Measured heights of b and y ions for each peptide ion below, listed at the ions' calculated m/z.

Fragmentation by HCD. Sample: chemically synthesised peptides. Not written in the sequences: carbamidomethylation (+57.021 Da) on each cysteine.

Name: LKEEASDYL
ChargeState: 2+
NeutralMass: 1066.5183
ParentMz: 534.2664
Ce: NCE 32
Mz: [132.102, 242.186, 295.165, 371.229, 387.187, 500.271, 571.309, 658.341, 773.368, 936.431, 954.441]
relInt: [82, 14, 37, 10, 10, 8, 15, 9, 100, 31, 5]
assignment: ["y1", "b2", "y2", "b3", "b7(2+)", "b4", "b5", "b6", "b7", "b8", "y8"]

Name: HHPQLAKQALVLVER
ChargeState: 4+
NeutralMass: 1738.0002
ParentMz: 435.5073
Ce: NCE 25
Mz: [175.119, 202.119, 250.622, 258.661, 275.125, 304.162, 307.164, 308.195, 337.854, 342.682, 375.549, 403.230, 408.572, 470.759, 488.968, 500.236, 506.278, 516.314, 562.820, 612.354, 613.320, 615.382, 620.393, 668.896, 684.358, 728.466, 799.504, 812.453]
relInt: [11, 3, 5, 12, 37, 20, 4, 2, 7, 1, 14, 71, 2, 3, 9, 7, 23, 100, 53, 31, 5, 41, 2, 5, 13, 3, 2, 2]
assignment: ["y1", "y3(2+)", "b4(2+)", "y4(2+)", "b2", "y2", "b5(2+)", "y5(2+)", "b9(3+)", "b6(2+)", "b10(3+)", "y3", "b11(3+)", "b8(2+)", "y13(3+)", "b4", "b9(2+)", "y4", "b10(2+)", "b11(2+)", "b5", "y5", "y11(2+)", "b12(2+)", "b6", "y6", "y7", "b7"]

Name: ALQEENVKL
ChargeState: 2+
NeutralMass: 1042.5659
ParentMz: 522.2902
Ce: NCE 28
Mz: [132.102, 185.128, 260.197, 313.187, 359.265, 430.230, 442.230, 473.308, 486.772, 571.272, 602.351, 685.315, 731.393, 784.384, 859.452, 972.536]
relInt: [8, 44, 35, 13, 6, 35, 5, 9, 15, 3, 20, 3, 64, 12, 100, 3]
assignment: ["y1", "b2", "y2", "b3", "y3", "y7(2+)", "b4", "y4", "y8(2+)", "b5", "y5", "b6", "y6", "b7", "y7", "y8"]

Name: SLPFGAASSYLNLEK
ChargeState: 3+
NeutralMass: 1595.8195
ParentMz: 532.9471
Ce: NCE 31
Mz: [147.113, 201.123, 276.155, 298.176, 308.687, 389.239, 390.219, 503.282, 616.366, 650.333, 698.859, 779.430, 953.494, 1024.531, 1095.568, 1152.589, 1299.658]
relInt: [32, 70, 20, 100, 9, 17, 6, 61, 61, 19, 28, 33, 9, 29, 7, 51, 16]
assignment: ["y1", "b2", "y2", "b3", "y5(2+)", "y3", "y6(2+)", "y4", "y5", "y12(2+)", "y13(2+)", "y6", "y8", "y9", "y10", "y11", "y12"]

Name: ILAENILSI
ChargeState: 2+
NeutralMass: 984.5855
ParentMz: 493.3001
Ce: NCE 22
Mz: [132.102, 219.134, 227.175, 332.218, 541.298, 654.382, 767.466, 854.498]
relInt: [34, 100, 15, 7, 21, 53, 20, 8]
assignment: ["y1", "y2", "b2", "y3", "b5", "b6", "b7", "b8"]

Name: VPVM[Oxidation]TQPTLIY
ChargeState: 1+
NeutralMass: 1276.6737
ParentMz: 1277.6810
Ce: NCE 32
Mz: [197.128, 295.165, 296.197, 443.232, 544.280, 606.350, 672.339, 734.408, 769.391, 870.439, 983.523, 1096.607]
relInt: [45, 5, 27, 51, 40, 44, 100, 4, 6, 10, 14, 6]
assignment: ["b2", "y2", "b3", "b4", "b5", "y5", "b6", "y6", "b7", "b8", "b9", "b10"]

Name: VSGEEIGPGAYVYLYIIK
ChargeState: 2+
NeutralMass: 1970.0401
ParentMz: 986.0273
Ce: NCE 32
Mz: [147.113, 187.108, 244.129, 260.197, 373.172, 373.281, 502.214, 536.344, 615.298, 649.428, 672.320, 678.882, 812.492, 897.431, 911.560, 1060.495, 1074.623, 1145.661, 1159.563, 1202.682, 1299.735, 1322.626, 1356.756, 1469.840, 1598.883]
relInt: [12, 12, 8, 18, 21, 12, 33, 26, 11, 18, 8, 2, 27, 4, 13, 2, 21, 8, 4, 9, 58, 2, 100, 18, 4]
assignment: ["y1", "b2", "b3", "y2", "b4", "y3", "b5", "y4", "b6", "y5", "b7", "y12(2+)", "y6", "b10", "y7", "b11", "y8", "y9", "b12", "y10", "y11", "b13", "y12", "y13", "y14"]

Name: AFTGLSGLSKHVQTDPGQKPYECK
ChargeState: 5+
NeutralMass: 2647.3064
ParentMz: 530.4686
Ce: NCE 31
Mz: [147.113, 219.113, 307.143, 320.160, 348.655, 369.515, 436.186, 505.242, 553.769, 599.249, 611.282, 634.644, 661.806, 663.862, 672.339, 691.346, 696.302, 720.357, 725.835, 758.051, 775.369, 777.058, 824.397, 843.899, 951.462, 952.456, 1009.477, 1106.530]
relInt: [6, 11, 13, 1, 6, 2, 2, 2, 100, 2, 2, 2, 3, 4, 2, 5, 25, 13, 2, 2, 2, 3, 4, 2, 1, 2, 2, 4]
assignment: ["y1", "b2", "y2", "b3", "y5(2+)", "y9(3+)", "y3", "y8(2+)", "y9(2+)", "y4", "y10(2+)", "y16(3+)", "y11(2+)", "b13(2+)", "y17(3+)", "y18(3+)", "y5", "y19(3+)", "y12(2+)", "y20(3+)", "y13(2+)", "y21(3+)", "y6", "y14(2+)", "y16(2+)", "y7", "y8", "y9"]

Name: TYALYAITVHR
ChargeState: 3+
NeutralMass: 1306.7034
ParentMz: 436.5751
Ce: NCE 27
Mz: [156.593, 175.119, 206.127, 256.651, 265.118, 312.178, 313.193, 336.155, 348.711, 411.246, 430.243, 449.239, 486.785, 512.294, 522.303, 603.835, 612.303, 625.378, 683.340, 696.415, 859.478, 972.562]
relInt: [2, 17, 2, 8, 36, 21, 12, 16, 10, 26, 43, 6, 15, 100, 31, 4, 2, 54, 3, 63, 43, 3]
assignment: ["y2(2+)", "y1", "y3(2+)", "y4(2+)", "b2", "y2", "y5(2+)", "b3", "y6(2+)", "y3", "y7(2+)", "b4", "y8(2+)", "y4", "y9(2+)", "y10(2+)", "b5", "y5", "b6", "y6", "y7", "y8"]

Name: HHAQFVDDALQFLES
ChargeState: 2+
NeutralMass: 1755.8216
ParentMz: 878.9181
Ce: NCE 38
Mz: [106.050, 235.092, 275.125, 346.162, 348.177, 418.196, 474.221, 475.709, 511.228, 567.770, 621.289, 623.304, 631.799, 705.333, 720.358, 835.385, 950.411, 1021.449, 1134.533, 1262.591, 1409.660]
relInt: [5, 6, 44, 11, 3, 11, 21, 100, 55, 5, 29, 2, 6, 2, 18, 10, 25, 66, 27, 10, 2]
assignment: ["y1", "y2", "b2", "b3", "y3", "b7(2+)", "b4", "b8(2+)", "b9(2+)", "b10(2+)", "b5", "y5", "b11(2+)", "b12(2+)", "b6", "b7", "b8", "b9", "b10", "b11", "b12"]

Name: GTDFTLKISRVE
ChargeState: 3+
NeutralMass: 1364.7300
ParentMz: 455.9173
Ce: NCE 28
Mz: [159.076, 274.103, 366.224, 403.230, 422.766, 473.290, 490.262, 546.824, 603.346, 604.338, 654.862, 731.441, 844.525, 945.573]
relInt: [13, 1, 7, 1, 5, 16, 16, 33, 21, 100, 4, 10, 4, 2]
assignment: ["b2", "b3", "y6(2+)", "y3", "y7(2+)", "y8(2+)", "y4", "y9(2+)", "y5", "y10(2+)", "y11(2+)", "y6", "y7", "y8"]

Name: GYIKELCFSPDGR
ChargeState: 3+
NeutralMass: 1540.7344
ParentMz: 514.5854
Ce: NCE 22
Mz: [221.092, 222.614, 232.140, 266.130, 334.176, 339.664, 347.167, 419.679, 432.718, 444.220, 506.252, 531.252, 549.768, 591.314, 604.790, 661.332, 678.321, 704.398, 838.351, 864.428, 1011.497, 1080.478, 1098.529]
relInt: [16, 25, 15, 18, 6, 4, 5, 6, 15, 100, 9, 49, 21, 2, 20, 56, 38, 15, 1, 29, 12, 2, 6]
assignment: ["b2", "y4(2+)", "y2", "y5(2+)", "b3", "y6(2+)", "y3", "y7(2+)", "b7(2+)", "y4", "b8(2+)", "y5", "b9(2+)", "b5", "y10(2+)", "y11(2+)", "y6", "b6", "y7", "b7", "b8", "y9", "b9"]